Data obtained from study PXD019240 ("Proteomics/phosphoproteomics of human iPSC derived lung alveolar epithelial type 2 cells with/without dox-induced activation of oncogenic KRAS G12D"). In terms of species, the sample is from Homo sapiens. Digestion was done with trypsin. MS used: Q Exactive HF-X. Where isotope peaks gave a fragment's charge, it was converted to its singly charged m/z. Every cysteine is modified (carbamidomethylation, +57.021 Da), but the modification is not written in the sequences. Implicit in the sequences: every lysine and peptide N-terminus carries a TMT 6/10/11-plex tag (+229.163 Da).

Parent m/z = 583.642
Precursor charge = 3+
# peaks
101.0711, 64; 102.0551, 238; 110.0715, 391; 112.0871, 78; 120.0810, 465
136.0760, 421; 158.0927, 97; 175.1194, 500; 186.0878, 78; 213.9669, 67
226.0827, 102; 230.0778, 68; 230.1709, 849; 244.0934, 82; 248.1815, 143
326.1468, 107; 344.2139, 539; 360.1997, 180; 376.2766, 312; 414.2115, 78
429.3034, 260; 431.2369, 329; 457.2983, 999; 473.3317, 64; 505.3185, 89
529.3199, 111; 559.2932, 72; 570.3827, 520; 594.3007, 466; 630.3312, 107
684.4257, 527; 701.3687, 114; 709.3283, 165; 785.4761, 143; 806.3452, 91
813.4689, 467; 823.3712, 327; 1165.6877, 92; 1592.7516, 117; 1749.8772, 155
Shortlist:
* NILNELNDYAGQR: 0.99
Chemical formula: C72[13C]4H122N21[15N]O25; Intensity explained: 76%; Protein match: Formin-binding protein 1-like (FNBP1L, Q5T0N5); Protein positions: 74-86; Species: Homo sapiens; Stretches of unproven order: G11-Q12
Peak assignments:
457.30 → b2
230.17 → intact tag
344.21 → b1
684.43 → b4
570.38 → b3
175.12 → y1
813.47 → b5
594.30 → y5
136.08 → imm. Y
431.24 → y4
823.37 → y7
429.30 → a2
102.06 → imm. E
360.20 → y3
709.33 → y6
785.48 → a5
226.08 → internal NE-H2O
158.09 → y1-NH3
806.35 → y7-NH3
244.09 → internal NE
186.09 → internal GQ
414.21 → y4-NH3
112.09 → imm. R-NH3
230.08 → internal ND
101.07 → imm. Q